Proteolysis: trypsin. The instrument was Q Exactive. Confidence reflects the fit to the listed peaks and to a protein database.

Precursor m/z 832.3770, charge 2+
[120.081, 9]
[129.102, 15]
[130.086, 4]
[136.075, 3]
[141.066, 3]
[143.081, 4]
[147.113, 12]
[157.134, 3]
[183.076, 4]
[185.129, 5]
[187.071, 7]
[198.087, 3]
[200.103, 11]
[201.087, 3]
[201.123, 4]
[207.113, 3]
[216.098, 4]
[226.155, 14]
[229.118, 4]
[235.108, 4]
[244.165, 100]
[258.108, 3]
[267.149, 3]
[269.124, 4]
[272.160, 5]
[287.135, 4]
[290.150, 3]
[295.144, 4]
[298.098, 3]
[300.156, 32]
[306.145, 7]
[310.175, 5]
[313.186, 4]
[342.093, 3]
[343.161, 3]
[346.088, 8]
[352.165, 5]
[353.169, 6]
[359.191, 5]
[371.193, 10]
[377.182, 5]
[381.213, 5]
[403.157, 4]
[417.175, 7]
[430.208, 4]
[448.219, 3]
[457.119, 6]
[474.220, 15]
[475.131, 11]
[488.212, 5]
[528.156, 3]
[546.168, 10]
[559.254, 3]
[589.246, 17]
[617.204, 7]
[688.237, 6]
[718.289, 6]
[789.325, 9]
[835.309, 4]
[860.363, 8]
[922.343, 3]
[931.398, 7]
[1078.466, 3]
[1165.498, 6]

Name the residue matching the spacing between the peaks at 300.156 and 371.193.
The observed gap, 71.037, agrees with the residue mass of alanine (A), 71.037.

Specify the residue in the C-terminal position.
Lysine (K).

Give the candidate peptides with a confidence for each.
ADIAQSFAAAEDDDPK
Posterior probability: 0.99

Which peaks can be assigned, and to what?
244.165 y2+
300.156 b3+
589.246 y5+
474.220 y4+
129.102 y1-H2O+
226.155 y2-H2O+
147.113 y1+
200.103 int AQ
475.131 int EDDD
371.193 b4+
789.325 y7+
120.081 F immonium
860.363 y8+
346.088 int DDD
187.071 b2+
931.398 y9+
306.145 int SFA
718.289 y6+
1165.498 y11+
185.129 int IA
359.191 y3+
272.160 a3+
377.182 int SFAA
183.076 int AE-H2O
130.086 y1-NH3+
201.123 int DI-CO
216.098 int QS
235.108 int SF
287.135 int AQS
143.081 int AA
269.124 int AQS-H2O
229.118 int DI
313.186 int IAQ
1078.466 y10+
201.087 int AE
290.150 int FAA
207.113 int SF-CO
198.087 int QS-H2O
343.161 int AAAE
157.134 int IA-CO

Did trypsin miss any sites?
None were missed.

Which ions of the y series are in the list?
y1, y2, y3, y4, y5, y6, y7, y8, y9, y10 and y11.

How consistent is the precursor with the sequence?
Error +1.3 ppm vs. calculated m/z 832.3759.

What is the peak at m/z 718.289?
m/z 718.289 is assigned as y6+, that is, the last 6 residues (EDDDPK), charge 1+.